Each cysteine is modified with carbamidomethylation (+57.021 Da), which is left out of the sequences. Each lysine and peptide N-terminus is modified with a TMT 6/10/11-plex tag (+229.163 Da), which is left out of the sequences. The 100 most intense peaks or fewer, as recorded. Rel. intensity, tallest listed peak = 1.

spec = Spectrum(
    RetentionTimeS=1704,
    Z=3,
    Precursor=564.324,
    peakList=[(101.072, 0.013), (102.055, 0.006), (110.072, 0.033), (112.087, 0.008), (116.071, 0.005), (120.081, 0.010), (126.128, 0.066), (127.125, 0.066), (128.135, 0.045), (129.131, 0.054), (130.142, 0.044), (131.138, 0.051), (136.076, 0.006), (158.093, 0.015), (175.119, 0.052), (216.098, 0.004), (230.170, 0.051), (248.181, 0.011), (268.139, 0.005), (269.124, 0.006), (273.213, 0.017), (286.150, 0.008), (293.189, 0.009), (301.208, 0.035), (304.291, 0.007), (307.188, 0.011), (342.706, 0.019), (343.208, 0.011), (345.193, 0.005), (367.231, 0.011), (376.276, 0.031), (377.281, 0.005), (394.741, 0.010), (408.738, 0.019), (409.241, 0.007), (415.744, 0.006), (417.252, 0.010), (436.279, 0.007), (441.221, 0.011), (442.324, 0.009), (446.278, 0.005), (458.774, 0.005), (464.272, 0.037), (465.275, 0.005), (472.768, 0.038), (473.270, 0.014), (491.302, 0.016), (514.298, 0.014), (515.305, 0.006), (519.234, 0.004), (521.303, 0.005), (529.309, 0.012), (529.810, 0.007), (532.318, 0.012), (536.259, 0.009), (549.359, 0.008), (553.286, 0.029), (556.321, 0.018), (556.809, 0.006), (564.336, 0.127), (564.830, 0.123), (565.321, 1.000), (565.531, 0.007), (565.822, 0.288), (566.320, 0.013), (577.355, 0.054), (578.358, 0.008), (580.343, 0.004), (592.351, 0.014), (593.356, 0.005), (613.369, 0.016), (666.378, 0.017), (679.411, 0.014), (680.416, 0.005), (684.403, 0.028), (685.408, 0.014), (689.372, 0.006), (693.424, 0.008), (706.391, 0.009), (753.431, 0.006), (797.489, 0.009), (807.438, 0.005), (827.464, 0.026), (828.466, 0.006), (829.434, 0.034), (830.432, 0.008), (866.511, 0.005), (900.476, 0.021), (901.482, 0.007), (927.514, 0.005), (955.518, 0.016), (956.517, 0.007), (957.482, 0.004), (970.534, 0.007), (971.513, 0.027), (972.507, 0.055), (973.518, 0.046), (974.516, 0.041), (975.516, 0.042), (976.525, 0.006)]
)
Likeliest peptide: HFVALSTNTDK
How sure: high
PTMs: only the fixed ones | Chemical formula: C70[13C]8H125N17[15N]2O22 | Theoretical neutral mass: 1689.9456 Da | Intensity explained: 21% | Bond coverage: 10 of 10 | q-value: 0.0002 | From protein: Glucose-6-phosphate isomerase (Gpi, Q6P6V0) | Species: Rattus norvegicus | Order not fixed by the main ion series: none
Peak assignments: 110.072: imm(H) | 120.081: imm(F) | 126.128: reporter | 127.125: reporter | 128.135: reporter | 129.131: reporter | 130.142: reporter | 131.138: reporter | 230.170: whole tag | 307.188: b3^2 | 342.706: b4^2 | 343.208: b4^2 M+1 | 345.193: y4-NH3^2 | 367.231: b1 | 376.276: y1 | 377.281: y1 M+1 | 491.302: y2 | 514.298: b2 | 515.305: b2 M+1 | 592.351: y3 | 593.356: y3 M+1 | 613.369: b3 | 684.403: b4 | 685.408: b4 M+1 | 689.372: y4-NH3 | 706.391: y4 | 797.489: b5 | 807.438: y5 | 866.511: b6-H2O

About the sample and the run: The sample analysed here came from Rattus norvegicus. Recorded for this sample: material: adenohypophysis; multiplexed conditions: negative control and GnRH (gonadorelin) treated. The sample was digested using trypsin. Data were collected with HCD fragmentation on Q Exactive HF.